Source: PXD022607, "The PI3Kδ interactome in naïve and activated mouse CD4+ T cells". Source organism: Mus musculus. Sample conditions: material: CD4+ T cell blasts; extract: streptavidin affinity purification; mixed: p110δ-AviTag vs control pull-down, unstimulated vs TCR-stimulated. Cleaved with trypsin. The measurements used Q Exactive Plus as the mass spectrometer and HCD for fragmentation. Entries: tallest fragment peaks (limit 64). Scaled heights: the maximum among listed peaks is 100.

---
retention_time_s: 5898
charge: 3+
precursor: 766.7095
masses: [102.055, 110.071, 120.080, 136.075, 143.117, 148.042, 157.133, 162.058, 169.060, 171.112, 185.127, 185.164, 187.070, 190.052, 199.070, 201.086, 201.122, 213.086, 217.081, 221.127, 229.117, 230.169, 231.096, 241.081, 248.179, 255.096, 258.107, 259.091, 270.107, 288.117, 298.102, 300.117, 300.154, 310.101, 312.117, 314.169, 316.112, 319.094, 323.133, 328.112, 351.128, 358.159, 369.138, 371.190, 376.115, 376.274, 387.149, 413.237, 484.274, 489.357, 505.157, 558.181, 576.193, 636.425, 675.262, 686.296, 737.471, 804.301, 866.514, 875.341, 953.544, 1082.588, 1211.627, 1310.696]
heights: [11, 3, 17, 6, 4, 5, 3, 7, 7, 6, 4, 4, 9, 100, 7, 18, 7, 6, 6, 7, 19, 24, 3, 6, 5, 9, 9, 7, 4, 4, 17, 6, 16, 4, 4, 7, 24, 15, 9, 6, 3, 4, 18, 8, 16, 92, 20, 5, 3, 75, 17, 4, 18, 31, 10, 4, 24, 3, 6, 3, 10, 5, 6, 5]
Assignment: [Acetyl]-M[Oxidation]EGEAVEAIVEESETFIK[TMT6plex]
ID confidence: 0.99
Modifications: acetylation on the N-terminus, oxidation on M1 and a TMT 6/10/11-plex tag on K18 | Precursor mass error: -5.3 ppm | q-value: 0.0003 | Protein's organism: Mus musculus | Precursor neutral mass: 2297.107 Da
Annotation:
immonium E	102.055
immonium F	120.080
internal-AV-CO	143.117
internal-AI-CO	157.133
a1+	162.058
internal-EG-H2O	169.060
internal-AV	171.112
internal-AI	185.127
internal-EG	187.070
b1+	190.052
internal-ES-H2O	199.070
internal-EA	201.086
internal-VE-CO	201.122
internal-ET-H2O	213.086
internal-ES	217.081
internal-VE	229.117
intact tag	230.169
internal-ET	231.096
internal-EE-H2O	241.081
b2-CH4SO+	255.096
internal-GEA	258.107
internal-EE	259.091
internal-EGE-H2O	298.102
internal-EAV	300.154
b3-CH4SO+	312.117
internal-EAI	314.169
internal-EGE	316.112
b2+	319.094
internal-VEE	358.159
internal-AVEA	371.190
b3+	376.115
y1+	376.274
internal-EGEA	387.149
internal-VEAI	413.237
y2+	489.357
b4+	505.157
b5-H2O+	558.181
b5+	576.193
y3+	636.425
b6+	675.262
y4+	737.471
b7+	804.301
y5+	866.514
b8+	875.341
y6+	953.544
y7+	1082.588
y8+	1211.627
y9+	1310.696